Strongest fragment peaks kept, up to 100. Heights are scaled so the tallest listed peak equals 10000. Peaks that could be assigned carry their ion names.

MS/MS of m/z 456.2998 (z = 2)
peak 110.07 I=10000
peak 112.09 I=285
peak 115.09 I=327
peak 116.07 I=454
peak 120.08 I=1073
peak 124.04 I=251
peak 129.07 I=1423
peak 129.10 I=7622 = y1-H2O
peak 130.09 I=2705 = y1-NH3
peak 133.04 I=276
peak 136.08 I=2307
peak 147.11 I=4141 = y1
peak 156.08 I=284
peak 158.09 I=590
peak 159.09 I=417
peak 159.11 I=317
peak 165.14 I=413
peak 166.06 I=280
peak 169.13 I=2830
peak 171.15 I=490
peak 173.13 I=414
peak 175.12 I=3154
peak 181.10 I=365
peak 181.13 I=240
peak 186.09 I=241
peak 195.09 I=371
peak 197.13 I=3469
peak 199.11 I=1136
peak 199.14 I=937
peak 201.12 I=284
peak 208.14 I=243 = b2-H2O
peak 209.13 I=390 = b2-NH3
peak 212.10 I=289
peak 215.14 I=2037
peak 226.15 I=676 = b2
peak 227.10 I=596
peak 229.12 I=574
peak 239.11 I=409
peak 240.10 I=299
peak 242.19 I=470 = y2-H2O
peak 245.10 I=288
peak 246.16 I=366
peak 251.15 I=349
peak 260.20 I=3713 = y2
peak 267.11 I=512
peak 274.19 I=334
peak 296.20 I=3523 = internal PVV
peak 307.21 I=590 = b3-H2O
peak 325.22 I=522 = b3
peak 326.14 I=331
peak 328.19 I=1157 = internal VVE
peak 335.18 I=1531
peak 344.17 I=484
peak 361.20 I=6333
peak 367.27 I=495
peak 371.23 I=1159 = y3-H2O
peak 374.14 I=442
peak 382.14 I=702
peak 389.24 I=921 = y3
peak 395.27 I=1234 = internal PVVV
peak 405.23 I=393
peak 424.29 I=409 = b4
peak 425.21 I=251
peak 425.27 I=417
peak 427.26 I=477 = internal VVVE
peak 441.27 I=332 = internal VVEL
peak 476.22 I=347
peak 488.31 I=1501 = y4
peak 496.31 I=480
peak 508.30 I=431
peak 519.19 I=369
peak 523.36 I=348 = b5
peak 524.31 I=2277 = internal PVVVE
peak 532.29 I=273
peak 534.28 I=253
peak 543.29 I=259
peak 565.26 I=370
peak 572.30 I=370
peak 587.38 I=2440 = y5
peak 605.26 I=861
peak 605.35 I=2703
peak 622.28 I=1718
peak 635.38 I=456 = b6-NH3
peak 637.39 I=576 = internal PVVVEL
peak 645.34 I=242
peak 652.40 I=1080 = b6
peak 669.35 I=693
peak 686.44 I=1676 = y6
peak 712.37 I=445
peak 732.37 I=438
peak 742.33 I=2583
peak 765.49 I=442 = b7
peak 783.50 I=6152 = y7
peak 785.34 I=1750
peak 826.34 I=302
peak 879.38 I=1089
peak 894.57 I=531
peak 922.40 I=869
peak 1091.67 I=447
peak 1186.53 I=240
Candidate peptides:
1. KPVVVELK	99%
Modified residues: none | Formula: C43H78N10O11 | Calculated monoisotopic mass: 910.5852 Da | Taxon: Spodoptera frugiperda | Measured neutral mass: 910.585 Da

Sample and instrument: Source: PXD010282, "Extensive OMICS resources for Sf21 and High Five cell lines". Species listed for the study: Spodoptera frugiperda and Trichoplusia ni. The sample: strain: Sf21; material: cells; extract: tryptic peptides, high pH reversed-phase prefractionated; method: MaxQuant Andromeda peak list, HCD FTMS. The protease used was trypsin. Processing: isotope clusters collapsed and converted to charge 1; other peaks left as measured.